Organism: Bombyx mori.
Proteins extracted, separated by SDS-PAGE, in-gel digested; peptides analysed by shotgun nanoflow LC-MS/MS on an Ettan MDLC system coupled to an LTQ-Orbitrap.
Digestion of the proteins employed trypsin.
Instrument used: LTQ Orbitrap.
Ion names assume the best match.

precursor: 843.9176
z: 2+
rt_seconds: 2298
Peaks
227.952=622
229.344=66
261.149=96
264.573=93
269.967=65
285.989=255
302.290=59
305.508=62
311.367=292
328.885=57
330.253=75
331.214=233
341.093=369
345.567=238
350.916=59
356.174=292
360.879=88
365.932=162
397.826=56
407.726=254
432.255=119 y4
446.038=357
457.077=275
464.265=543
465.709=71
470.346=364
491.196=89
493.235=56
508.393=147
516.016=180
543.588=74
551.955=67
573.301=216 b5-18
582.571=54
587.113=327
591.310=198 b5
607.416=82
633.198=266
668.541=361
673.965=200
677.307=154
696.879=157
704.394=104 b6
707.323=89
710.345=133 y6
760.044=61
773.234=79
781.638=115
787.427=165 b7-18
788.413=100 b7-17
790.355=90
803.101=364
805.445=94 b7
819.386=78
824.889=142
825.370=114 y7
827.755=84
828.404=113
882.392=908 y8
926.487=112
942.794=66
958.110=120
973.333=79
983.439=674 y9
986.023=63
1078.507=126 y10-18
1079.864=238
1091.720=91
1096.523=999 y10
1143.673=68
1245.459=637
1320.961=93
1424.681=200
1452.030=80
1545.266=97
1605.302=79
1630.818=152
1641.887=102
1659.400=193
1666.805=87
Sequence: LYNSILTGDYDSAVR (90%)
Modified residues: none
Chemical formula: C74H115N19O26
Calculated monoisotopic mass: 1685.8261 Da
Backbone bonds with an ion: 6 of 14
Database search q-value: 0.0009